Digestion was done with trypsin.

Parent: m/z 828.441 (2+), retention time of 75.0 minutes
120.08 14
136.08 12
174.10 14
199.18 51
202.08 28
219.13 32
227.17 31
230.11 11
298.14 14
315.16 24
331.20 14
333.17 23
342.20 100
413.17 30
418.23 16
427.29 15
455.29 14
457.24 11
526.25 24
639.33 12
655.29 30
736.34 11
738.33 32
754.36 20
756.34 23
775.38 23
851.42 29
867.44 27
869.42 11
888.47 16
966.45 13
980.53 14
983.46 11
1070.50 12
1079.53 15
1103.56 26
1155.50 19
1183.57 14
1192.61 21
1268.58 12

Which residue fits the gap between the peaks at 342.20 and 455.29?
Delta = 113.09; match: leucine or isoleucine (L/I) (residue mass 113.08).

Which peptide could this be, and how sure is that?
IIDLPAEDIETINSL
Conf.: 99%

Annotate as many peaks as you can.
219.13 = y2+ | 333.17 = y3+ | 227.17 = b2+ | 342.20 = b3+ | 455.29 = b4+ | 867.44 = b8+ | 980.53 = b9+ | 315.16 = y3-H2O+ | 1183.57 = y11-H2O+ | 1192.61 = b11-H2O+ | 427.29 = a4+ | 298.14 = PAE internal | 413.17 = PAED internal | 526.25 = PAEDI internal | 655.29 = PAEDIE internal

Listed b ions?
b2, b3, b4, b8 and b9.

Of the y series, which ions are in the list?
y2 and y3.

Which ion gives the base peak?
For m/z 342.20, the assignment is b3+: the first 3 residues (IID), charge 1+.

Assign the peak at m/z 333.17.
At m/z 333.17: y3+, corresponding to the last 3 residues (NSL), charge 1+.